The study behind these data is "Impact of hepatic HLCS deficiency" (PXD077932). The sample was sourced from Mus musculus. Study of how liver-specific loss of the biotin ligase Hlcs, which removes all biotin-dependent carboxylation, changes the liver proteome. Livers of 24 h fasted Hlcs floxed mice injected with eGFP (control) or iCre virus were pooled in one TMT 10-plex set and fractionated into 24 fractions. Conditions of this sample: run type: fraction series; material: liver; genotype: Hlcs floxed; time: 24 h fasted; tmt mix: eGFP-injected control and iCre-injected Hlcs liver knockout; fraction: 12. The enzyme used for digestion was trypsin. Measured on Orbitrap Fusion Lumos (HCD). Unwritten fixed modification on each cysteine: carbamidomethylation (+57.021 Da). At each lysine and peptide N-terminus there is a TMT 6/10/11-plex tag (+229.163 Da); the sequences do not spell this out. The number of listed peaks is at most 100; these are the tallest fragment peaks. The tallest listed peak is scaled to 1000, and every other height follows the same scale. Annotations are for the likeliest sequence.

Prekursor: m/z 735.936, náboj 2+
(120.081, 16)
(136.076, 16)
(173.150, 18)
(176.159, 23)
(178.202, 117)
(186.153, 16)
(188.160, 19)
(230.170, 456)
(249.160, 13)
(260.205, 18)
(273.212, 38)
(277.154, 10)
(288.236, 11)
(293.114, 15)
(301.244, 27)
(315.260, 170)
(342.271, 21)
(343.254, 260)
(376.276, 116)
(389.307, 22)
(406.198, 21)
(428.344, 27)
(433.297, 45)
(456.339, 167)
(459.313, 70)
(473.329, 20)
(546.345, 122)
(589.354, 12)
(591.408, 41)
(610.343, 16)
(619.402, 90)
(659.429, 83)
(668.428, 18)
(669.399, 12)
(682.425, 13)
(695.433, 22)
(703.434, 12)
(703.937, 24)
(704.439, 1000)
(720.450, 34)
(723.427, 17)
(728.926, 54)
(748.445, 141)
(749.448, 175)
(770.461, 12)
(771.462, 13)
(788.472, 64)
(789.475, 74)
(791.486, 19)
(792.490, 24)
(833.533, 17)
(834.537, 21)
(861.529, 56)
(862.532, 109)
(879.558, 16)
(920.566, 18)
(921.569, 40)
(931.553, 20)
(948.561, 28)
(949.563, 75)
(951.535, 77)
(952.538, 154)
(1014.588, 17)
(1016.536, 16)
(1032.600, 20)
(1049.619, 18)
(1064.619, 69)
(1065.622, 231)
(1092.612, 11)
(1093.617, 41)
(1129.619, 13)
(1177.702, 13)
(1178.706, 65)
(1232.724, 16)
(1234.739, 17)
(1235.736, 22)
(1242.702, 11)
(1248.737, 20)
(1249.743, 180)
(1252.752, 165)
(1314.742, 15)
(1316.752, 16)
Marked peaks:
mz,ion
376.276,y1 +K
610.343,y3 +SM(+15.99)
723.427,y4 +L
343.254,b1 +I
456.339,b2 +L
619.402,b3 +Y
748.445,b4 +E
861.529,b5 +L
948.561,b6 +S
459.313,y2-CH4SO
546.345,y3-CH4SO
659.429,y4-CH4SO
788.472,y5-CH4SO
951.535,y6-CH4SO
1064.619,y7-CH4SO
315.260,a1
428.344,a2
591.408,a3
720.450,a4
833.533,a5
920.566,a6
703.937,p-CH4SO²⁺
406.198,internal LYE
136.076,Y immonium
230.170,intact tag
Best match: ILYELSM(+15.99)K [secure, 99%]
Modified residues: oxidation on M7 | Calculated monoisotopic mass: 1469.8569 Da | Taxon: Mus musculus | Residues whose order the peaks leave open: none